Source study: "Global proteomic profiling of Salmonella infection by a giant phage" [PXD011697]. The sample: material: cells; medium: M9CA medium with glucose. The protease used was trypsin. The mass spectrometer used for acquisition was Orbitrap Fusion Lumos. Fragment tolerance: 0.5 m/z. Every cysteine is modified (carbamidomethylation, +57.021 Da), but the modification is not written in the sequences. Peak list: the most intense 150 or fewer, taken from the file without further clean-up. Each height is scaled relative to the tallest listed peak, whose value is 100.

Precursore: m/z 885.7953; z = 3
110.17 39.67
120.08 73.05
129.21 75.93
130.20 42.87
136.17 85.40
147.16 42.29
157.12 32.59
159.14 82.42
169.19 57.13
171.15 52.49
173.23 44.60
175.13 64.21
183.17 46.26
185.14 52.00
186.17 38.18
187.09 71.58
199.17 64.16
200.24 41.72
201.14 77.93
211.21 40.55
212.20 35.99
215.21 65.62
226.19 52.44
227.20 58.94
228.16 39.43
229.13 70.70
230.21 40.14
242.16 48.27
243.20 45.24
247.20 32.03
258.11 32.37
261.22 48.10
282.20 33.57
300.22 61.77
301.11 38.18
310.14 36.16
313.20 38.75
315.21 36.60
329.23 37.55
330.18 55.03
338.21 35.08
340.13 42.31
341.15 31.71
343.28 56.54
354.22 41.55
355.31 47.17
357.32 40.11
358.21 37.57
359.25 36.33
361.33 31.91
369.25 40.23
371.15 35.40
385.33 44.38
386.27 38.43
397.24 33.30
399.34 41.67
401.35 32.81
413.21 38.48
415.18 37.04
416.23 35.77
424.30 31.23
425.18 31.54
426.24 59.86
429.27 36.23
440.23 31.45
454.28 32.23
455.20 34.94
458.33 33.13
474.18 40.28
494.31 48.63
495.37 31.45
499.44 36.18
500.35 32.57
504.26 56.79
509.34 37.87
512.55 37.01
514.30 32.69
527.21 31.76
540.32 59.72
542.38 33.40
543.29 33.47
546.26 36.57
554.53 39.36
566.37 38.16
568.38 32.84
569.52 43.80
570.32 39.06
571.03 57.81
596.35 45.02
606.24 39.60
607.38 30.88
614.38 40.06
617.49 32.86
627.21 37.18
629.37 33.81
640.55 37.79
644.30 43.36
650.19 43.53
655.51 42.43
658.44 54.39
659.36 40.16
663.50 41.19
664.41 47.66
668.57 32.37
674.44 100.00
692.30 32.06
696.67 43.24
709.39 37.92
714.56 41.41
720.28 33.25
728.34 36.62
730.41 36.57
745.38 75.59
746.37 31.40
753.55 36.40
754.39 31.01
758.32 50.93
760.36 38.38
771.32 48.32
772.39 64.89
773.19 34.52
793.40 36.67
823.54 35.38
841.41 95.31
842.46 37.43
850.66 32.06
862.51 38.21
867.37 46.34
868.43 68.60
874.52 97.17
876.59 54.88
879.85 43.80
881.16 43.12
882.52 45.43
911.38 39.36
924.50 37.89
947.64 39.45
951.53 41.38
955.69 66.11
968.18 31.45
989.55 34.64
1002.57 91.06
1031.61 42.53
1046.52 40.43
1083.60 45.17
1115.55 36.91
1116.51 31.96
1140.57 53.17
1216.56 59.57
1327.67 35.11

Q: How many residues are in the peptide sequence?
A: 23 residues in total.

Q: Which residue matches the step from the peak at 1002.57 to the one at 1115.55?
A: Observed 112.98, residue mass 113.08, matched to leucine or isoleucine (L/I).

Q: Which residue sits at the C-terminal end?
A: Arginine (R).

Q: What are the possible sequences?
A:
1. RVEEDVINQGWITLQEAGITLDR - 0.99

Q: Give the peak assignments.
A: 674.44 y6, 874.52 y8, 841.41 b7, 1002.57 y9, 159.14 imm. W, 745.38 y7, 175.13 y1, 504.26 y4, 1140.57 b10, 1083.60 b9, 385.33 b3, 842.46 b7 isotope, 1115.55 y10, 728.34 b6, 629.37 b5, 617.49 y5, 514.30 b4, 1116.51 y10 isotope, 746.37 y7 isotope